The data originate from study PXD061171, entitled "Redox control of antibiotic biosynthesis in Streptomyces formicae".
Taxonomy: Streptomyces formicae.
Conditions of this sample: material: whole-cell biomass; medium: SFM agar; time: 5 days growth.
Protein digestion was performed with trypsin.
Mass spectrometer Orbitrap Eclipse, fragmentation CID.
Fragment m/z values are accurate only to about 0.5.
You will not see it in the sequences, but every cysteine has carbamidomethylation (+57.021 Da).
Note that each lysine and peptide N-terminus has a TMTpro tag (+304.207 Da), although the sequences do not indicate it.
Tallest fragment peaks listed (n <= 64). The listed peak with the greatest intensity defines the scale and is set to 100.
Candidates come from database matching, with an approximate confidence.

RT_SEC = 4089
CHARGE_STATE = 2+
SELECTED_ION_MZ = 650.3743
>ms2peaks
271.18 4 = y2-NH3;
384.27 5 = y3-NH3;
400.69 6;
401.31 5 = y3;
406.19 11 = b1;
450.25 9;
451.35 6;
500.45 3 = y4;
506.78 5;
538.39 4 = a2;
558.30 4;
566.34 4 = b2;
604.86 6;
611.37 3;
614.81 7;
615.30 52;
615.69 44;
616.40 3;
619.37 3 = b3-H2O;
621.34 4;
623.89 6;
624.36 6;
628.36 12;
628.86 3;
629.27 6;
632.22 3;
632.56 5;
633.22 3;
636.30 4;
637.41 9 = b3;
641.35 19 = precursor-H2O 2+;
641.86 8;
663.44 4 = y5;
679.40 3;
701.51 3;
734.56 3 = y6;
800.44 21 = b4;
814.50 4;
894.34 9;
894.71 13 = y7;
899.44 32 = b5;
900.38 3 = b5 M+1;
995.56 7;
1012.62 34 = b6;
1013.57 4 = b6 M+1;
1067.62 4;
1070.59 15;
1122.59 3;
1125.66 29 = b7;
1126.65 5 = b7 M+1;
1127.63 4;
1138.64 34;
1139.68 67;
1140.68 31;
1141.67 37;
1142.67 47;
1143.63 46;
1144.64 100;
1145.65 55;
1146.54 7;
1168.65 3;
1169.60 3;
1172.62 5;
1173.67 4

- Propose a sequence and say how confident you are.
  TCAYVILR
Confidence in the match: confident, 99%